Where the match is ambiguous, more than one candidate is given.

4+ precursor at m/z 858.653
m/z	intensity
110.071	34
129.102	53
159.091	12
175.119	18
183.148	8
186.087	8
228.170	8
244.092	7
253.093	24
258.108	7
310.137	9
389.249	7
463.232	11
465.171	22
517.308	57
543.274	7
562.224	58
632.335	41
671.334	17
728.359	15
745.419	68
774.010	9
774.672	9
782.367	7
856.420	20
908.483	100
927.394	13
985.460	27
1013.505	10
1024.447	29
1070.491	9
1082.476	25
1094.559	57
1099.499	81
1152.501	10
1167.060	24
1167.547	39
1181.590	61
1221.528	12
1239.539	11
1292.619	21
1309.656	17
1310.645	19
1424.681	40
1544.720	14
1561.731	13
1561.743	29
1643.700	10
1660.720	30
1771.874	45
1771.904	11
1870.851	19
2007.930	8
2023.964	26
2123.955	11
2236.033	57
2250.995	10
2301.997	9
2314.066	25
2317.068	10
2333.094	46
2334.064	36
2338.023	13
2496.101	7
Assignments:
y1+ 175.119
y3+ 389.249
y4+ 517.308
y5+ 632.335
y6+ 745.419
y7+ 908.483
y8+ 1094.559
y9+ 1181.590
y10+ 1309.656
y11+ 1424.681
y12+ 1561.743
y14+ 1771.874
y16+ 2023.964
y18+ 2236.033
y19+ 2333.094
y19++ 1167.060
b2+ 228.170
b5+ 543.274
b6+ 671.334
b7+ 728.359
b8+ 856.420
b9+ 985.460
b10+ 1099.499
b15+ 1660.720
b17+ 1870.851
b18+ 2007.930
b20+ 2250.995
b21+ 2338.023
y10-NH3+ 1292.619
y12-NH3+ 1544.720
b10-NH3+ 1082.476
b15-NH3+ 1643.700
internal QG 186.087
internal EN 244.092
internal DH 253.093
internal EQ 258.108
internal PPD 310.137
internal WYL 463.232
internal PDHD 465.171
internal PPDHD 562.224
H immonium 110.071
W immonium 159.091
Sequences that fit:
* KVGEEQGQENPPDHDPIHDQSWYLDQTLR, almost certain, 99%
Modified residues: none
Elemental formula: C148H219N43O52
Calculated monoisotopic mass: 3430.5814 Da
Share of listed intensity explained: 77%
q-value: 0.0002
Precursor neutral mass: 3430.583 Da
Order not fixed by the main ion series: K1-V2, G3-E5, P12-D13, H14-D15, P16-I17, T27-L28

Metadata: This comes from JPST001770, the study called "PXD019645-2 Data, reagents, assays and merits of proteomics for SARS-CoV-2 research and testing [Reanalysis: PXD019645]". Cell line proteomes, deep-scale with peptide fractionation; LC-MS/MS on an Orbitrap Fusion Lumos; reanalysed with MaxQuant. The proteins were cleaved with trypsin. Mass spectrometer used: Orbitrap Fusion Lumos.